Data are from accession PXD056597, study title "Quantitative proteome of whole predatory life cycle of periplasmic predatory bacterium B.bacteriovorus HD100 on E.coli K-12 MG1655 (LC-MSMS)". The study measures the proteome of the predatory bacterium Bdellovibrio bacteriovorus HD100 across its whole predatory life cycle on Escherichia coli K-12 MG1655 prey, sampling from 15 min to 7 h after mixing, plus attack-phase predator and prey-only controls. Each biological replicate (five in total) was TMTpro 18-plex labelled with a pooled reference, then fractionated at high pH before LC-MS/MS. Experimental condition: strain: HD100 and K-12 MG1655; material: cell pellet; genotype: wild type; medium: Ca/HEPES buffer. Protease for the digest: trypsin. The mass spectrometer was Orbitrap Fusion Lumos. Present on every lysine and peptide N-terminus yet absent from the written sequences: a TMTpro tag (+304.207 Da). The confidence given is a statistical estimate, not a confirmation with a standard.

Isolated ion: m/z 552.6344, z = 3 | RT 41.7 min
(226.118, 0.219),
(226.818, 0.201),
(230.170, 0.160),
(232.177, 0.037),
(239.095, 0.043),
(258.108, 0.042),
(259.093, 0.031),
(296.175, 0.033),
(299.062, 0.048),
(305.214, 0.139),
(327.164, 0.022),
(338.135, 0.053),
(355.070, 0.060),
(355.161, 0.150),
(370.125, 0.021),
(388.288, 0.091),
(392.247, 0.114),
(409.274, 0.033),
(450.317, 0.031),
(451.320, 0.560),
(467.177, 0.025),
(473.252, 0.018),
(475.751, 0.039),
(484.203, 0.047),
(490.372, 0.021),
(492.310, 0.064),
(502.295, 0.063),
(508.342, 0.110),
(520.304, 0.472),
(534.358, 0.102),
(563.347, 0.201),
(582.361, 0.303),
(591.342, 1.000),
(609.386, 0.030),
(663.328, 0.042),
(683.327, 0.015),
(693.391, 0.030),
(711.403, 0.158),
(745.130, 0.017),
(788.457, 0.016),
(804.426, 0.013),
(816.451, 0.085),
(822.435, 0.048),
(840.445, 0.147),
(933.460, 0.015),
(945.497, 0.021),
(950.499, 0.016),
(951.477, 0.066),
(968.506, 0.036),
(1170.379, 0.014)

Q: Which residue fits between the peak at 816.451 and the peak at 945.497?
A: The gap comes to 129.046. The residue that fits is glutamate (E), residue mass 129.043.

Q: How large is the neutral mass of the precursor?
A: Take the m/z, subtract 1.00728, multiply what remains by 3, and you get 1654.881 Da.

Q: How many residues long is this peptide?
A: Its length is 9 residues.

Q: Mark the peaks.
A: 451.320 [y1], 582.361 [y2], 711.403 [y3], 840.445 [y4], 968.506 [y5], 392.247 [b1], 520.304 [b2], 591.342 [b3], 816.451 [b5], 945.497 [b6], 693.391 [y3-H2O], 822.435 [y4-H2O], 950.499 [y5-H2O], 951.477 [y5-NH3], 475.751 [y5-H2O++], 502.295 [b2-H2O], 492.310 [a2], 563.347 [a3], 788.457 [a5], 226.118 [internal PQ], 258.108 [internal QE], 259.093 [internal EE], 355.161 [internal PQE], 484.203 [internal PQEE], 305.214 [cleaved tag]

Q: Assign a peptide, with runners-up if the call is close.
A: SQAPQEEMK
Chance of being right: 99%

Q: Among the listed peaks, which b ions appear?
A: b1, b2, b3, b5 and b6.

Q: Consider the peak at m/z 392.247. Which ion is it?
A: For m/z 392.247, the assignment is b1: the first residue (S), charge 1+.

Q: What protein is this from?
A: Lipoprotein (Bd0803, Q6MPP5), residues 133 to 141.

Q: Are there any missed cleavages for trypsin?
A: Zero.